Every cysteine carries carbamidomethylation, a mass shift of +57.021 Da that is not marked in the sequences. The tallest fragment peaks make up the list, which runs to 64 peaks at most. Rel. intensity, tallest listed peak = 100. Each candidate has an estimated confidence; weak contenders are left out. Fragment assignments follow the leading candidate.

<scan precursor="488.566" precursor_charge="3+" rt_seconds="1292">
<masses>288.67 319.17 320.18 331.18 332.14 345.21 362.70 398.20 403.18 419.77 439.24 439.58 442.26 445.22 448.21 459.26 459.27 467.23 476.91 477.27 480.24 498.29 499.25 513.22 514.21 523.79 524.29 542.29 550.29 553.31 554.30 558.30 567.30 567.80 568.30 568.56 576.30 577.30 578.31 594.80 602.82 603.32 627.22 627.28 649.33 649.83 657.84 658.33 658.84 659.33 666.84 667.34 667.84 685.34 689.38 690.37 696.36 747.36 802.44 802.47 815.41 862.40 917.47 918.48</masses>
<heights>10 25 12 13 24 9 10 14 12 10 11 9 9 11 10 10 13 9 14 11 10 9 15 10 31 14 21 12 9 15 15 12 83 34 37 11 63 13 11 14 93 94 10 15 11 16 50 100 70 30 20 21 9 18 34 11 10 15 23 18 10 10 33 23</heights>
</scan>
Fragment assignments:
* 319.17 = y2
* 331.18 = b3
* 448.21 = y3
* 459.27 = y7²⁺
* 523.79 = y8²⁺
* 558.30 = y4-H2O or y9-H2O²⁺
* 567.30 = y9²⁺
* 576.30 = y4
* 577.30 = y4 M+1
* 602.82 = y10²⁺
* 666.84 = y11²⁺
* 689.38 = y5
* 690.37 = y5 M+1
* 802.44 = y6
* 917.47 = y7
* 918.48 = y7 M+1
Call: MQASEDLLKEHY [99%]
Chemical formula: C63H98N16O22S; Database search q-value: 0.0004; Order not fixed by the main ion series: H11-Y12

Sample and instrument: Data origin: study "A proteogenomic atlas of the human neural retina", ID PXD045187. Organism of origin: Homo sapiens. The sample: material: neural retina; clinical group: healthy (no visual impairment). Enzyme: chymotrypsin. The instrument used was timsTOF Pro 2. Fragment tolerance: 0.5 m/z.